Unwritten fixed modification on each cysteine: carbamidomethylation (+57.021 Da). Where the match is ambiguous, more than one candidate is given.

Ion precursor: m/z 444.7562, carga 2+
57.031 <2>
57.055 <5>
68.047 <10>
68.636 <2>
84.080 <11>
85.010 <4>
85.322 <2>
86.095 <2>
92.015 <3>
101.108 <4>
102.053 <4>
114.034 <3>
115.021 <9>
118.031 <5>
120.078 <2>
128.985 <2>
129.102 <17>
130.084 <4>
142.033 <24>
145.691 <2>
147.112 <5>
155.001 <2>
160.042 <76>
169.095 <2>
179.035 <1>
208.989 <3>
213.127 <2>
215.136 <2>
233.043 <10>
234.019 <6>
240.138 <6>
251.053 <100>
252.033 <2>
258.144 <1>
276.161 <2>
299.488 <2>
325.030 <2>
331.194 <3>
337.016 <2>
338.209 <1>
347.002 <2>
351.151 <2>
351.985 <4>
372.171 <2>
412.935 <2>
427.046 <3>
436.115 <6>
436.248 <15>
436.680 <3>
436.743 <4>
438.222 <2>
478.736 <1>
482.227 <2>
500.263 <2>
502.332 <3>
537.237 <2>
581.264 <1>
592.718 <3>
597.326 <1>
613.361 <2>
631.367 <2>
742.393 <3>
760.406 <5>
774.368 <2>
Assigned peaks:
* 84.080 = imm(K-NH3)
* 86.095 = imm(L/I)
* 101.108 = a1
* 129.102 = y1-H2O
* 130.084 = y1-NH3
* 147.112 = y1
* 240.138 = b2-H2O
* 258.144 = b2
* 276.161 = y2
* 436.248 = precursor-NH3(2+)
* 500.263 = b4
* 502.332 = y4
* 613.361 = b5
* 631.367 = y5
* 742.393 = b6
* 760.406 = y6
Ranked matches:
1. KEELLEK | 90%
Mods: none
Formula: C39H69N9O14
Calculated mass: 887.4964 Da
Precursor error: +1.6 ppm
Intensity explained: 20%
Precursor neutral mass: 887.498 Da
Order not fixed by the main ion series: none

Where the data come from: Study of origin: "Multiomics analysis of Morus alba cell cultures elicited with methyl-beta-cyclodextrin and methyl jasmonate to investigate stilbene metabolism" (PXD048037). The biological material was derived from Morus alba. Recorded for this sample: material: suspension culture cells; extract: total protein, phenol extraction, tryptic digest; time: 72 h. Proteolysis: trypsin. How were the spectra acquired? On 6550 iFunnel Q-TOF LC/MS, using CID.